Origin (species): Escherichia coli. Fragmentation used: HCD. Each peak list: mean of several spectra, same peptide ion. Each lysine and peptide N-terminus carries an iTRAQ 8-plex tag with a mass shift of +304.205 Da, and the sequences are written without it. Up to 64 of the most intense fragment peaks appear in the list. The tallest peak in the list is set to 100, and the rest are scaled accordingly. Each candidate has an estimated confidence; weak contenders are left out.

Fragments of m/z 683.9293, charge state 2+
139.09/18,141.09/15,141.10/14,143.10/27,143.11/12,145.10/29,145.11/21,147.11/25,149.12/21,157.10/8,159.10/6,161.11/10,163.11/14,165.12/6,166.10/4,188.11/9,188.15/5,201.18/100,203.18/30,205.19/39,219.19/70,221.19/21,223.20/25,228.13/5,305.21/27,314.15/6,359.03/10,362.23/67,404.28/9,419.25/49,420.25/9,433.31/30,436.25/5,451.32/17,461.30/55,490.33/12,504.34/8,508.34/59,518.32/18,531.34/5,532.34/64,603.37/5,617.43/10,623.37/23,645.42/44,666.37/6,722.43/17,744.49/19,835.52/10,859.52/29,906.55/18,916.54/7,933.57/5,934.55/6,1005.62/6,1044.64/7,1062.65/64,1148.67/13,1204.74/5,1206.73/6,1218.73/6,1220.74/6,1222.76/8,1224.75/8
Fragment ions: b1+ at 362.23, b3+ at 532.34, y2+ at 508.34, b2+ at 461.30, b4+ at 645.42, a2+ at 433.31, b6+ at 859.52, tag ion at 305.21, y3+ at 623.37, b5+ at 744.49, y6+ at 906.55, y4+ at 722.43, y1+ at 451.32, y2-H2O+ at 490.33, a4+ at 617.43, y5+ at 835.52, a3+ at 504.34, b7+ at 916.54, y7+ at 1005.62
Best match: GVALVDGK - secure, 99%
Monoisotopic mass: 1365.8441 Da | Bonds covered: 7 of 7 | From protein: 3-hydroxyacyl-[acyl-carrier-protein] dehydratase FabZ (fabZ, P0A6Q6) | Position in protein: 129-136